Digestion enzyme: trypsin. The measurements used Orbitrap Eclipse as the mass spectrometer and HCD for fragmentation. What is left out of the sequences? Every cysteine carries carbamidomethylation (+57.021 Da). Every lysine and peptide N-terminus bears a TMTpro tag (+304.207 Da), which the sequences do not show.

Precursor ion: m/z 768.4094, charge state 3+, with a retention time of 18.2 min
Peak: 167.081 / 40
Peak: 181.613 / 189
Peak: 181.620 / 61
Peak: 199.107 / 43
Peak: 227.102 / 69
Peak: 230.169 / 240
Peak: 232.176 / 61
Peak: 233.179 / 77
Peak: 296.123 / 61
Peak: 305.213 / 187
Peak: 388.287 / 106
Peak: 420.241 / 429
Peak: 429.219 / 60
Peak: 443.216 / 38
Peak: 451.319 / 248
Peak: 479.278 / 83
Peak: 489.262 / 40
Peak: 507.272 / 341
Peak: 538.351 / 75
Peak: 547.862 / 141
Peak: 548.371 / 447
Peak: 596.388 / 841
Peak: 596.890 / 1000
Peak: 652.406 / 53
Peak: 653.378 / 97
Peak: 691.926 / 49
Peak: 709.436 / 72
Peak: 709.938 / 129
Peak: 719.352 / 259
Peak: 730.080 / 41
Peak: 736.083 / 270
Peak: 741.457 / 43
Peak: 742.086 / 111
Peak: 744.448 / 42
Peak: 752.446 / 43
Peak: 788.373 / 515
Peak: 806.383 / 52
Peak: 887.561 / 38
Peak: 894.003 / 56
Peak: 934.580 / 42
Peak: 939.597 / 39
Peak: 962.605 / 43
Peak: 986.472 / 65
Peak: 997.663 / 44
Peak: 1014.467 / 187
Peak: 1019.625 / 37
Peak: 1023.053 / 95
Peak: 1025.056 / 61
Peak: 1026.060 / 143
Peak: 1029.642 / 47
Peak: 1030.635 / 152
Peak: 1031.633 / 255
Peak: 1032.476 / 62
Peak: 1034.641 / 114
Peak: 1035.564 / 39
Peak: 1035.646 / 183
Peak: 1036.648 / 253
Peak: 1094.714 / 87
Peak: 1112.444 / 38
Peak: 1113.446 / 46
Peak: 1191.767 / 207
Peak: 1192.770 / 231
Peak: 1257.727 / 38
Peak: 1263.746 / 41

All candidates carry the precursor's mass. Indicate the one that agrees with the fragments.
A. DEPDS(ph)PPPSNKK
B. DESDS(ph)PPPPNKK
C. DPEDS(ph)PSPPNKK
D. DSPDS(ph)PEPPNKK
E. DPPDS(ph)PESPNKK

D
How many b and y ions does each candidate match? 3 for A, 8 for B, 8 for C, 11 for D and 5 for E.

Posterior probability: 99%
Interpreted peaks: 451.32: y1, 997.66: y3, 1094.71: y4, 547.86: y4++, 1191.77: y5, 596.39: y5++, 709.44: y7++, 420.24: b1, 507.27: b2, 719.35: b4, 1112.44: b7, 489.26: b2-H2O, 788.37: b5-H3PO4, 1014.47: b7-H3PO4, 479.28: a2, 741.46: internal PPNK, 305.21: whole tag, 596.89: y5++ isotope, 1113.45: b7 isotope, 1192.77: y5 isotope